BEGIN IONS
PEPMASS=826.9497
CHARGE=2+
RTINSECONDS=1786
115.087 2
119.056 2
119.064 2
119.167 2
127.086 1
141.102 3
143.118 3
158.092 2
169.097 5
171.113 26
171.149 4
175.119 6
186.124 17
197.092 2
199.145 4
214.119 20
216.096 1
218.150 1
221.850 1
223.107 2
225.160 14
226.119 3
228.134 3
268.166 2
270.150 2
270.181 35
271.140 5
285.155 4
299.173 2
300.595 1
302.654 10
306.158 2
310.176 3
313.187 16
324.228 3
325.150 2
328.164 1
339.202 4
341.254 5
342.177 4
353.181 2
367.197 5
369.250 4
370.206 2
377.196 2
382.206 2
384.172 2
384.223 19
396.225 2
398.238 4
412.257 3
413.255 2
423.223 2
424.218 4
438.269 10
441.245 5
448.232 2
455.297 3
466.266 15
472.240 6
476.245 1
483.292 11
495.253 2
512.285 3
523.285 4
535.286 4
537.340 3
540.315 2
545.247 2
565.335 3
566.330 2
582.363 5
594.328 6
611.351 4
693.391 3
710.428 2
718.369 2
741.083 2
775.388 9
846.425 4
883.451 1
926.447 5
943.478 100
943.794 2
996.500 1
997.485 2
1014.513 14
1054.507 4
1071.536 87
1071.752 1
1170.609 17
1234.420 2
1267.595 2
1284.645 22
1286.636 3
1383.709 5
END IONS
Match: VAVVNVGAPAGGVNAAMR 99%
Modified residues: none | Elemental formula: C70H121N23O21S | Calculated mass: 1651.8828 Da | Precursor mass error: +1.2 ppm | Intensity explained: 78% | Cleavages seen: 14 of 17 | Protein's organism: Echinococcus multilocularis | Residues the ladder does not order: V1-A2, G12-N14
Ion assignments:
- y1, 175.119
- y2, 306.158
- y3, 377.196
- y4, 448.232
- y7, 718.369
- y8, 775.388
- y9, 846.425
- y10, 943.478
- y10++, 472.240
- y11, 1014.513
- y12, 1071.536
- y13, 1170.609
- y14, 1284.645
- y15, 1383.709
- b2, 171.113
- b3, 270.181
- b4, 369.250
- b5, 483.292
- b6, 582.363
- b8, 710.428
- y1-NH3, 158.092
- y5-NH3, 545.247
- y10-NH3, 926.447
- y11-NH3, 997.485
- y12-NH3, 1054.507
- b5-NH3, 466.266
- b6-NH3, 565.335
- b8-NH3, 693.391
- a2, 143.118
- a4, 341.254
- a5, 455.297
- int. AP-CO, 141.102
- int. AP, 169.097
- int. VV-CO, 171.149
- int. VN-CO, 186.124
- int. VV, 199.145
- int. VN, 214.119
- int. GAP, 226.119
- int. VGA, 228.134
- int. NVG, 271.140
- int. VNA, 285.155
- int. VVN, 313.187
- int. GGVN, 328.164
- int. NVGA, 342.177
- int. VNVG, 370.206
- int. PAGGV, 382.206
- int. AVVN, 384.223
- int. VVNV, 412.257

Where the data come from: Taxon: Echinococcus multilocularis. Sample details: material: metacestode vesicle tissue; method: nanoLC C18, Q Exactive, data-dependent label-free. The proteins were cleaved with trypsin. Peptide fragmentation: HCD.